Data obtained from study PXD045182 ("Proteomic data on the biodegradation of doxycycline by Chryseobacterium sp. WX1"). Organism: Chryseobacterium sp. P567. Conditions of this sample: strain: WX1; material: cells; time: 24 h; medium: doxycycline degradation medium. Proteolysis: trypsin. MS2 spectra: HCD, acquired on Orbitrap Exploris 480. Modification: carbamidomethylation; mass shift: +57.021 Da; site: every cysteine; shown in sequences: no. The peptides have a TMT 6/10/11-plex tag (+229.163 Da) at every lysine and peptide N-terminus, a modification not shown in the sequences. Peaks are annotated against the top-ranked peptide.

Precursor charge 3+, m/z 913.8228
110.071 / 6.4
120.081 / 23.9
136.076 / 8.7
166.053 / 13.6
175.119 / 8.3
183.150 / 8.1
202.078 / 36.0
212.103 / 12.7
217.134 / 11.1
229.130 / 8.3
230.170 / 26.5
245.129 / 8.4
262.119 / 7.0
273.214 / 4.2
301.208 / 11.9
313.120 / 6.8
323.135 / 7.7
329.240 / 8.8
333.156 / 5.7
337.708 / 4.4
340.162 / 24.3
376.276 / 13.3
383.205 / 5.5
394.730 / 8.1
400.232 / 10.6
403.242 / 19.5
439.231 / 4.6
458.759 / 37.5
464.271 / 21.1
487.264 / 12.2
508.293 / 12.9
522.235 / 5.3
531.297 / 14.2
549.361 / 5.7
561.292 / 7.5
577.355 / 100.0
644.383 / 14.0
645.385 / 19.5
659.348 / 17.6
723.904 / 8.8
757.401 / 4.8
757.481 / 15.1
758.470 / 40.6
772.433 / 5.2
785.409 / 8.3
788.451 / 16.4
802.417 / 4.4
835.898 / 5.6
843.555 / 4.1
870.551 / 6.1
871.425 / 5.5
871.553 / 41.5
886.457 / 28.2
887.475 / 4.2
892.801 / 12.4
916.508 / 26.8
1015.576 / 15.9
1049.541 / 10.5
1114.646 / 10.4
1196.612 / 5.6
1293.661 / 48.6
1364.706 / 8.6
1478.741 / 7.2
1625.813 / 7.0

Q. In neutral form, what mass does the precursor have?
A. From (m/z − 1.00728) × 3 we get 2738.447 Da.

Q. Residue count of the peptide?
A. Residue count: 22.

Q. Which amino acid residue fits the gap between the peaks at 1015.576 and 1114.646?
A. Observed difference: 99.070. Matching residue: valine (V). Residue mass: 99.068.

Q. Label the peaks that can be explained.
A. y1 +R at 175.119, y3 +PQ at 400.232, y4 +S at 487.264, y6 +TA at 659.348, y7 +I at 772.433, y9 +YN at 1049.541, y10 +F at 1196.612, y11 +P at 1293.661, y12 +A at 1364.706, y13 +N at 1478.741, y14 +F at 1625.813, b1 +A at 301.208, b2 +Y at 464.271, b3 +I at 577.355, b5 +PN at 788.451, b6 +Q at 916.508, b7 +V at 1015.576, b8 +V at 1114.646, y3-NH3 at 383.205, a1 at 273.214, a3 at 549.361, internal-PN at 212.103, internal-PF-CO at 217.134, internal-PF at 245.129, internal-FN at 262.119, internal-FNA at 333.156, internal-PNQ at 340.162, internal-PNQV at 439.231, internal-PFYN at 522.235, imm. F at 120.081, imm. Y at 136.076, cleaved tag at 230.170

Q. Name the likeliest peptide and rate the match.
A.
- AYIPNQVVFNAPFYNITASPQR [confident, 99%]